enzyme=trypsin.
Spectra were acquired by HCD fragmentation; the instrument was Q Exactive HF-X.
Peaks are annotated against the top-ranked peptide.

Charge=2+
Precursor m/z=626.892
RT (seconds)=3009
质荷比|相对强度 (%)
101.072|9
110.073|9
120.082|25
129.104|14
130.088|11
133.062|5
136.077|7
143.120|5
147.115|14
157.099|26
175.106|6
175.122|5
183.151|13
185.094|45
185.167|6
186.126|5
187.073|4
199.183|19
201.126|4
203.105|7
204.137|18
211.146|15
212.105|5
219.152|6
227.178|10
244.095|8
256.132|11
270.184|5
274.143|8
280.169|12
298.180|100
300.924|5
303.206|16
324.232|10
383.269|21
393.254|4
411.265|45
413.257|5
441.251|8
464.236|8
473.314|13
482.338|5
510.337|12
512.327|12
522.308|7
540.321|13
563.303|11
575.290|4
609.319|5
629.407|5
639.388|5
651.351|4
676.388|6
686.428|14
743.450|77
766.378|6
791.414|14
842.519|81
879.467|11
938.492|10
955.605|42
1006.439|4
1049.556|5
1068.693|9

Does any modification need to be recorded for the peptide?
No modifications to list.

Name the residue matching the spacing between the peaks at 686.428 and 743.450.
They sit 57.022 apart, and that matches glycine (G) (residue mass 57.021).

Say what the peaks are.
mz,ion
129.104,y1-H2O
130.088,y1-NH3
147.115,y1
157.099,a2
183.151,internal-PI-CO
185.094,b2
186.126,y2-H2O
199.183,internal-II-CO
204.137,y2
211.146,internal-PI
227.178,internal-II
270.184,a3
280.169,b3-H2O
298.180,b3
303.206,y3
324.232,internal-PII
383.269,a4
393.254,b4-H2O
411.265,b4
473.314,y5
482.338,a5
510.337,b5
629.407,y7
686.428,y8
743.450,y9
842.519,y10
955.605,y11
1068.693,y12

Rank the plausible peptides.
{"SPIIVGGGVGLVGK": 0.99}

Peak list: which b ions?
b2, b3, b4 and b5.

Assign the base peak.
At m/z 298.180 the ion is b3, which denotes the first 3 residues (SPI), charge 1+.

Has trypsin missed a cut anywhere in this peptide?
None.